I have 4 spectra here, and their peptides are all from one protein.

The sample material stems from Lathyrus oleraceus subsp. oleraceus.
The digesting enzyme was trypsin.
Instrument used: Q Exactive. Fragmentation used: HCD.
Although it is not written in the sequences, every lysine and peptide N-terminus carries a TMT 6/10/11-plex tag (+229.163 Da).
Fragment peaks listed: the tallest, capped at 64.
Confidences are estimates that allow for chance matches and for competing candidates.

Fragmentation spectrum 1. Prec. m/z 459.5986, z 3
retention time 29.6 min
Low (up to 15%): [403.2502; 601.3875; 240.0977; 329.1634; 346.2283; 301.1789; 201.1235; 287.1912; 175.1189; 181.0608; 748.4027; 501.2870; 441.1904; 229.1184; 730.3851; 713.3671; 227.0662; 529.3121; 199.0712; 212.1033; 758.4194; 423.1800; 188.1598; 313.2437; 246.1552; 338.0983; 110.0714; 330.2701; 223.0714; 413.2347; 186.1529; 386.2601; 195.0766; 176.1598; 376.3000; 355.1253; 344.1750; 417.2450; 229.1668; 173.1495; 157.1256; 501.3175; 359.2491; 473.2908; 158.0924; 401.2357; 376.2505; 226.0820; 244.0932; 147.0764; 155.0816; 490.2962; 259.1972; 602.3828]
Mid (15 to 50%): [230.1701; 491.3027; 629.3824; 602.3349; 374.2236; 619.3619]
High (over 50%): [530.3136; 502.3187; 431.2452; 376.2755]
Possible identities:
1. GSGVVEQDK | firm, 99%
Ion assignments: {"internal-VE-28": 201.12, "internal-VE": 229.12, "whole tag": 230.17, "internal-QD": 244.09, "y2^2": 246.16, "a1": 259.20, "b1": 287.19, "y3-18^2": 301.18, "a2": 346.23, "y1-17": 359.25, "b2": 374.22, "y1": 376.28, "a3": 403.25, "b3-18": 413.23, "b3": 431.25, "y2-18": 473.29, "y2": 491.30, "a4": 502.32, "b4": 530.31, "a5": 601.39, "y3-17": 602.33, "y3": 619.36, "b5": 629.38, "y4": 748.40, "b6": 758.42}

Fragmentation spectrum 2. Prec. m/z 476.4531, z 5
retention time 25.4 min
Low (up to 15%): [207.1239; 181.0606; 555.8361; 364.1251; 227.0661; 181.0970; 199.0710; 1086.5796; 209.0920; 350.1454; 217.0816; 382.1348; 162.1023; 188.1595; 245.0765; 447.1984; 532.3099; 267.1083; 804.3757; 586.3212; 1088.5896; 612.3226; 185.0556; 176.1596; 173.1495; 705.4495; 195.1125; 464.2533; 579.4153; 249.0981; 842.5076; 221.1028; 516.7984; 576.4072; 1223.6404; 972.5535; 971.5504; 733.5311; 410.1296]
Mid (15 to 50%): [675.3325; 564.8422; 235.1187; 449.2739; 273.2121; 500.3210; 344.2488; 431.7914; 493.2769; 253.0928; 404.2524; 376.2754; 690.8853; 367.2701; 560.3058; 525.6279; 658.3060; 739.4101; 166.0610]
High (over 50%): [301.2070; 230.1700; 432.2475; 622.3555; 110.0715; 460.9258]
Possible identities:
1. AMQDEPPHDEHEKK | firm, 99%
Ion assignments: {"H immonium": 110.07, "internal-PP": 195.11, "internal-PH-28": 207.12, "internal-DE-28": 217.08, "internal-DE-18": 227.07, "whole tag": 230.17, "internal-PH": 235.12, "internal-DE": 245.08, "internal-EH-18": 249.10, "internal-HD": 253.09, "internal-EH": 267.11, "a1": 273.21, "b1": 301.21, "internal-PHD": 350.15, "internal-HDE-18": 364.13, "y2^2": 367.27, "y1": 376.28, "internal-HDE": 382.13, "a2": 404.25, "y3^2": 431.79, "b2": 432.25, "internal-PPHD": 447.20, "y7^3": 460.93, "y8^3": 493.28, "y4^2": 500.32, "y9^3": 525.63, "a3": 532.31, "y5-18^2": 555.84, "b3": 560.31, "y5^2": 564.84, "y6^2": 622.36, "b4-17": 658.31, "b4": 675.33, "y7^2": 690.89, "y2": 733.53, "y8^2": 739.41, "b5": 804.38}

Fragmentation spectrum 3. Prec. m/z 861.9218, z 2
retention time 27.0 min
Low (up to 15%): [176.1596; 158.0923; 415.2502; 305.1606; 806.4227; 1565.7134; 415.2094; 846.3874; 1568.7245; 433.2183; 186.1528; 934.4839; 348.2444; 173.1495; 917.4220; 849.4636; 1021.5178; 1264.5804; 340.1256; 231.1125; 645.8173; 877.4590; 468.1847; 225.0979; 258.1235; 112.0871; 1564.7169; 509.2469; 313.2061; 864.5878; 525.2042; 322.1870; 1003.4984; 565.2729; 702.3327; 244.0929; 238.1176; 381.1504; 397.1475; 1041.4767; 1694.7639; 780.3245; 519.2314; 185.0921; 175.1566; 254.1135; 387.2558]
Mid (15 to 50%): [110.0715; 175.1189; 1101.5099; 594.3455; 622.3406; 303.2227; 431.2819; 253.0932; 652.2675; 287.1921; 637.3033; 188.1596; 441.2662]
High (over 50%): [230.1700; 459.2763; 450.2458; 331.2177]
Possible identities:
1. TQYPSAGSHDQFR | firm, 99%
Ion assignments: {"H immonium": 110.07, "R-17 immonium": 112.09, "y1-17": 158.09, "y1": 175.12, "internal-PS": 185.09, "internal-SH": 225.10, "whole tag": 230.17, "internal-DQ": 244.09, "internal-HD": 253.09, "a1": 303.22, "y2-17": 305.16, "y2": 322.19, "b1": 331.22, "internal-SHD": 340.13, "internal-HDQ": 381.15, "internal-GSHD": 397.15, "a2": 431.28, "y3-17": 433.22, "b2-18": 441.27, "y3": 450.25, "b2": 459.28, "internal-SHDQ": 468.18, "y4": 565.27, "a3": 594.35, "b3": 622.34, "b10^2": 637.30, "y5": 702.33, "b5": 806.42, "y7": 846.39, "a6": 849.46, "b6": 877.46, "y8": 917.42, "b7": 934.48, "b8-18": 1003.50, "b8": 1021.52, "y10": 1101.51, "y11": 1264.58}

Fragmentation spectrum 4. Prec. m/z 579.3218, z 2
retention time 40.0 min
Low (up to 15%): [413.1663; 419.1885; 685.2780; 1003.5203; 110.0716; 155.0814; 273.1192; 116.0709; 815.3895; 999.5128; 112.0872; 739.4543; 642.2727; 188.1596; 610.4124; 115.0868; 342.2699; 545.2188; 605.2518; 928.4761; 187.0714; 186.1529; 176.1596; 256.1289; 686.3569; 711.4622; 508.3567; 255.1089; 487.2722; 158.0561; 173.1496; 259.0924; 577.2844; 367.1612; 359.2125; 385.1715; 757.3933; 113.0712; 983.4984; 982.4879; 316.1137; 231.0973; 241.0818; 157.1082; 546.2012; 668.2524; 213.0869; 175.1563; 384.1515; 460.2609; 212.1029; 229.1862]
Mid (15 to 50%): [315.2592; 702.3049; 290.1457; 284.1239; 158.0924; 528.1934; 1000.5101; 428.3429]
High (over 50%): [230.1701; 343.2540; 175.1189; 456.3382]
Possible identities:
1. LIPGEEDR | firm, 99%
Ion assignments: {"R-17 immonium": 112.09, "internal-PG": 155.08, "y1-18": 157.11, "y1-17": 158.09, "y1": 175.12, "internal-GE": 187.07, "whole tag": 230.17, "internal-EE-28": 231.10, "internal-EE-18": 241.08, "internal-EE": 259.09, "y2-17": 273.12, "internal-PGE": 284.12, "y2": 290.15, "a1": 315.26, "internal-GEE": 316.11, "b1": 343.25, "internal-PGEE": 413.17, "y3": 419.19, "a2": 428.34, "b2": 456.34, "internal-PGEED": 528.19, "y5": 605.25, "b4": 610.41, "y6-17": 685.28, "y6": 702.30, "a5": 711.46, "b5": 739.45, "y7": 815.39}

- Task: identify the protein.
  Low-temperature-induced 65 kDa protein (KIW84_012911, A0A9D5BIT4, Pisum sativum).

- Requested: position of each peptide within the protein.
  AMQDEPPHDEHEKK (5-18), TQYPSAGSHDQFR (474-486), GSGVVEQDK (888-896), LIPGEEDR (908-915).

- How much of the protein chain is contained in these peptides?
  Sequence coverage is 4% (44 of 1036 residues).